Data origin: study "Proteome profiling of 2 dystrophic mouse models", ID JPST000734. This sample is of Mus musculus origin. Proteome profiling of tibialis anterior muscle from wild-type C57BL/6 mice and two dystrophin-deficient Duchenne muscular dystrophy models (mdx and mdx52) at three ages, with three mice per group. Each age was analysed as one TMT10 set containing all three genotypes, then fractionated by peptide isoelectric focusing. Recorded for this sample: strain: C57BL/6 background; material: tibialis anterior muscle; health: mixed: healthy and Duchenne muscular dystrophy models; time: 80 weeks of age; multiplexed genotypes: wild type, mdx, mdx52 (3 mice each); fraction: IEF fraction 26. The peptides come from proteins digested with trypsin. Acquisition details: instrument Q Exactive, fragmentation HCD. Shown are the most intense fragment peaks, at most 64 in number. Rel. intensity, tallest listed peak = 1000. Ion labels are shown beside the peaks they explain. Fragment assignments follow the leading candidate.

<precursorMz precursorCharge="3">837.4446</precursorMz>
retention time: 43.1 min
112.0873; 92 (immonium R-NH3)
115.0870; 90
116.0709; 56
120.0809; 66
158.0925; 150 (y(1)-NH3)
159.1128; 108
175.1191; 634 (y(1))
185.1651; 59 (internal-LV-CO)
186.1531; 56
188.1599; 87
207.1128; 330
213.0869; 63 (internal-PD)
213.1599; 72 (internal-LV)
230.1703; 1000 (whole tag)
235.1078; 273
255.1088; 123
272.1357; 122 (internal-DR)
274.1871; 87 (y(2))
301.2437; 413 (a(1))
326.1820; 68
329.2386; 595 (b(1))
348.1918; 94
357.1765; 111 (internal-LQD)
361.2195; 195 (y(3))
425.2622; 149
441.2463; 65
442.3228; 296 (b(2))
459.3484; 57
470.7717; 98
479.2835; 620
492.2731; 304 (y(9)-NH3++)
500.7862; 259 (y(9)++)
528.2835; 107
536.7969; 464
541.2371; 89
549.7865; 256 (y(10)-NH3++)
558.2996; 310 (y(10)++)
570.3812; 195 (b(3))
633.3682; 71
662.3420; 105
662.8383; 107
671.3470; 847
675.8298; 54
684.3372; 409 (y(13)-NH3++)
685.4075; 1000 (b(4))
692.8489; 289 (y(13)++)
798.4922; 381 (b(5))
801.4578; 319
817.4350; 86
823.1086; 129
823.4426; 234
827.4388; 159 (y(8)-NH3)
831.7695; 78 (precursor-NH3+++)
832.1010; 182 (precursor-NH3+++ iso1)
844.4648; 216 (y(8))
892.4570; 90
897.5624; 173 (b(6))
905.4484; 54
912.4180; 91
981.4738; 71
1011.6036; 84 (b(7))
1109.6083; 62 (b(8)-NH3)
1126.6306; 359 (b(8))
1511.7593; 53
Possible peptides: {"(tmt)-VLQDLVNDGPDDRPAGTR(cit)SVR": "possible, 45%"}